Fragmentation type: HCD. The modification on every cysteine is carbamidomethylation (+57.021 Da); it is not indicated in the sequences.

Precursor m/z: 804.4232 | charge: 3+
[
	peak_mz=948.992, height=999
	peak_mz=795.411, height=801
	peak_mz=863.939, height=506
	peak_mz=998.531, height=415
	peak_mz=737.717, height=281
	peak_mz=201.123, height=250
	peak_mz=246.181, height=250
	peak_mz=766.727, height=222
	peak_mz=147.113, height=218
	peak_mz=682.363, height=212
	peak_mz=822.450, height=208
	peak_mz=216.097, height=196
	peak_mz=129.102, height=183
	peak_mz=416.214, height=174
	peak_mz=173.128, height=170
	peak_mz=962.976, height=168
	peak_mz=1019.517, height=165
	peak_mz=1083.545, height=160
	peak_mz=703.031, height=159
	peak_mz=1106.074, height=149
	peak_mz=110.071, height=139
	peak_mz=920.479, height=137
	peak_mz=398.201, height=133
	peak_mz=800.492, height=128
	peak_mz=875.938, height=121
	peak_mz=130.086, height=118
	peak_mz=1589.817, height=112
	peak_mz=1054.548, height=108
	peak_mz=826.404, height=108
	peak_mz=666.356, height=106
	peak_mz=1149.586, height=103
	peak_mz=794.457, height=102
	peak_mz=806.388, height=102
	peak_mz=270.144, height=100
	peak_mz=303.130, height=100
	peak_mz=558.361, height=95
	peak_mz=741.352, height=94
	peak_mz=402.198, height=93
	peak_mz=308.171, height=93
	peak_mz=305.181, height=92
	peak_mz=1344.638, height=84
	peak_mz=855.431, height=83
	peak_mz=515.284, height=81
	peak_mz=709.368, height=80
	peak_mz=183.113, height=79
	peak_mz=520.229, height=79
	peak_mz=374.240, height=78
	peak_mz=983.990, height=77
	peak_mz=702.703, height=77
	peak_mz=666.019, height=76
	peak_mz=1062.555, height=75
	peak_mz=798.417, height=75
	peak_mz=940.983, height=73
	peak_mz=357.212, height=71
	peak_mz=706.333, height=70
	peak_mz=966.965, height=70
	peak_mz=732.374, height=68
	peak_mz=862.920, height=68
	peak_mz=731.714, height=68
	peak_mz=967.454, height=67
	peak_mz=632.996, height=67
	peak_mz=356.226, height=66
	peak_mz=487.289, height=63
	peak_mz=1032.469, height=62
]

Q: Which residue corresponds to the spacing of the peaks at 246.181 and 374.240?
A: Observed 128.059, residue mass 128.059, matched to glutamine (Q).

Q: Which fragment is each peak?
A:
y1 147.113
y2 246.181
y3 374.240
y5 558.361
y7 800.492
y11++ 682.363
y13 1589.817
y13++ 795.411
y14++ 863.939
y15++ 920.479
y16++ 948.992
y17++ 998.531
y18++ 1062.555
y19++ 1106.074
y19+++ 737.717
y20++ 1149.586
y20+++ 766.727
b2 201.123
b4 416.214
b5 515.284
b8 822.450
b14++ 806.388
b17++ 962.976
b18++ 1019.517
b19++ 1083.545
y1-H2O 129.102
y1-NH3 130.086
y3-H2O 356.226
y3-NH3 357.212
y14-NH3++ 855.431
b2-H2O 183.113
b3-H2O 270.144
b4-H2O 398.201
a2 173.128
a5 487.289
parent-H2O+++ 798.417
internal SQ 216.097
internal SSQ 303.130
internal GLH 308.171
internal SSQV 402.198
Imm-H 110.071

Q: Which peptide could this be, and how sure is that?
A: LSSQVGLHPEYREDLEALQVK
Est. probability: 0.99